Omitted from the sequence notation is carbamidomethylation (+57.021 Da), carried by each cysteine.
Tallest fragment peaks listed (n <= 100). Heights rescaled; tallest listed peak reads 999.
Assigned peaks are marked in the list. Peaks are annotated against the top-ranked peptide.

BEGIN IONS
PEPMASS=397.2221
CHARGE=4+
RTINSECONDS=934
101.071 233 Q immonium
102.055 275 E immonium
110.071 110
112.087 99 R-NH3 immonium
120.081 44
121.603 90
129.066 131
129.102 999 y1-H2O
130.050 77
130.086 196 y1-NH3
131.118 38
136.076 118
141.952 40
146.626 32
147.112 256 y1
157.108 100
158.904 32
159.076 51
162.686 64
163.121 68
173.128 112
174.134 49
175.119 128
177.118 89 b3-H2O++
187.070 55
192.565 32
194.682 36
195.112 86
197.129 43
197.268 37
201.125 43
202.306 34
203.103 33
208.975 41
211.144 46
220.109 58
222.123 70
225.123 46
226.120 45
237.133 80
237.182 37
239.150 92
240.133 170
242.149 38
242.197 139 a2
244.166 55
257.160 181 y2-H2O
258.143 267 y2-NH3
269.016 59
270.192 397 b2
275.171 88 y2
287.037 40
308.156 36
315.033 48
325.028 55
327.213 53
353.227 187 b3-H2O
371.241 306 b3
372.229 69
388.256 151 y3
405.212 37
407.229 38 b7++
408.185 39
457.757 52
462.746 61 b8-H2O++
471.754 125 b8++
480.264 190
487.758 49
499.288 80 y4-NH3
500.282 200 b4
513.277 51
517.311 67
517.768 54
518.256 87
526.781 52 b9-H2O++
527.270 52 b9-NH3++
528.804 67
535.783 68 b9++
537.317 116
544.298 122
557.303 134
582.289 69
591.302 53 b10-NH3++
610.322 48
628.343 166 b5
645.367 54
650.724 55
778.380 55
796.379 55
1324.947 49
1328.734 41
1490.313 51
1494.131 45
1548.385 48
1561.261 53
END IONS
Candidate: RLTEQKGEQQIQK
Est. probability: 0.99
Modifications: none
Theoretical neutral mass: 1584.8584 Da
Error: +0.6 ppm
Cleavages seen: 10 of 12
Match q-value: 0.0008
Neutral mass: 1584.859 Da
Order taken from the database: R1-L2, K6-G7

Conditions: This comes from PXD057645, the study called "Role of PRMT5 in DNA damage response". Organism(s): Homo sapiens. Digestion was done with trypsin. These are HCD spectra acquired on Orbitrap Exploris 240.